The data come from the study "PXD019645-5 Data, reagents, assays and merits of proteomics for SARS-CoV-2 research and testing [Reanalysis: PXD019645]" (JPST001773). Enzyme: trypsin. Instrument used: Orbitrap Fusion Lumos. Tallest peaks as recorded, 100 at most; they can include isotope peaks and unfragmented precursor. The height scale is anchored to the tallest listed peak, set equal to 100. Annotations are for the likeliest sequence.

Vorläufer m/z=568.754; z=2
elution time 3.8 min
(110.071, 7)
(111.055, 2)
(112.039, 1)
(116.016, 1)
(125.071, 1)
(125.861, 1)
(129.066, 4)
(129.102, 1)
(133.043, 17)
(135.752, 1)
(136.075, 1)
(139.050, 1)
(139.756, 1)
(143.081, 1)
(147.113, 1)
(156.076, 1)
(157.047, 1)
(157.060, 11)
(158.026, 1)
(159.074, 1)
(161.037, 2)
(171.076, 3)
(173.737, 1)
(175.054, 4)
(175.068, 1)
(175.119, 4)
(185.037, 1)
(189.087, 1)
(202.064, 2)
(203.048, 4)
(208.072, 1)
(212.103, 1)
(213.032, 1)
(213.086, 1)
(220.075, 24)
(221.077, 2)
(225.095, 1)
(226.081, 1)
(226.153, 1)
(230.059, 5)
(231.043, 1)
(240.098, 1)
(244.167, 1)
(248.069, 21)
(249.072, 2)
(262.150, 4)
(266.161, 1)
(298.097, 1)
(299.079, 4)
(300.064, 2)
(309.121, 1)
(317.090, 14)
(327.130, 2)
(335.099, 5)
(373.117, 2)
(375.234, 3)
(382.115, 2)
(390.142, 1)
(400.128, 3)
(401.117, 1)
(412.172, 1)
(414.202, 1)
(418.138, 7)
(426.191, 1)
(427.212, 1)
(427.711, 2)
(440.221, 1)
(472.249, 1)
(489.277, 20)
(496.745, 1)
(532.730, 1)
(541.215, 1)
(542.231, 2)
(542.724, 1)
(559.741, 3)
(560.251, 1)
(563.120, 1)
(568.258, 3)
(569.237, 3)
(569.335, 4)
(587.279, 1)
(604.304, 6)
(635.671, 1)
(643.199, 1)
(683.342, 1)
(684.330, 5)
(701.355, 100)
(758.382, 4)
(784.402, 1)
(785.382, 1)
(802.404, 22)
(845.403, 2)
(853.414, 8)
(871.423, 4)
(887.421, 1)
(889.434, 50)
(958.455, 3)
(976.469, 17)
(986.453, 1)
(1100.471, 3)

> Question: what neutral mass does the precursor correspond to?
The m/z less the proton mass (1.00728), all multiplied by 2, is 1135.493 Da.

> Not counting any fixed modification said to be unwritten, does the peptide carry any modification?
Yes, the peptide has carbamidomethylation on C1.

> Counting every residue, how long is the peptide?
Number of residues: 10.

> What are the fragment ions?
175.119 = y1 +R; 262.150 = y2 +S; 375.234 = y3 +L; 489.277 = y4 +N; 604.304 = y5 +D; 701.355 = y6 +P; 802.404 = y7 +T; 889.434 = y8 +S; 976.469 = y9 +S; 248.069 = b2 +C[Carbamidomethyl]S; 335.099 = b3 +S; 472.249 = y4-NH3; 587.279 = y5-NH3; 683.342 = y6-H2O; 684.330 = y6-NH3; 785.382 = y7-NH3; 871.423 = y8-H2O; 958.455 = y9-H2O; 230.059 = b2-H2O; 317.090 = b3-H2O; 418.138 = b4-H2O; 133.043 = a1; 220.075 = a2; 559.741 = precursor-H2O(2+); 171.076 = ST-H2O internal; 189.087 = ST internal; 213.086 = PD internal; 327.130 = PDN internal; 221.077 = a2 M+1; 249.072 = b2 M+1

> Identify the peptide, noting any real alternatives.
C[Carbamidomethyl]SSTPDNLSR, firm

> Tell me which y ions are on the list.
y1, y2, y3, y4, y5, y6, y7, y8 and y9.

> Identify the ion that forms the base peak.
The peak at m/z 701.355 is assigned to y6, which represents the last 6 residues (PDNLSR), charge 1+.

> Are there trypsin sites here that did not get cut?
It has none.